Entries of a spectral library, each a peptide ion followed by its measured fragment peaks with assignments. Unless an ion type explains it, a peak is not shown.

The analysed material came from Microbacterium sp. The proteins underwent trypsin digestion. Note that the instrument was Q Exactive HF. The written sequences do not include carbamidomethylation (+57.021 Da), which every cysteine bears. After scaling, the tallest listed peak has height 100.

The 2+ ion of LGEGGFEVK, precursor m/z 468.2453
86.097 100 immonium L/I
102.055 8 immonium E
129.102 8 y1-H2O
143.118 8 a2
147.113 4 y1
171.113 16 b2
246.182 5 y2
636.335 21 y6
822.400 19 y8
Estimated probability: 99%

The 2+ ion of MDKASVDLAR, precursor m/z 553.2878
84.082 23 immonium K-NH3
86.097 22 immonium L/I
104.053 26 immonium M
175.118 20 y1
244.130 18 int DK
247.077 5 b2
359.239 28 y3
375.167 4 b3
428.197 14 b4-H2O
430.253 15 y8 2+
446.206 20 b4
474.268 12 y4
487.768 4 y9 2+
573.335 12 y5
660.367 81 y6
731.403 100 y7
859.498 19 y8
974.527 13 y9
Estimated probability: 99%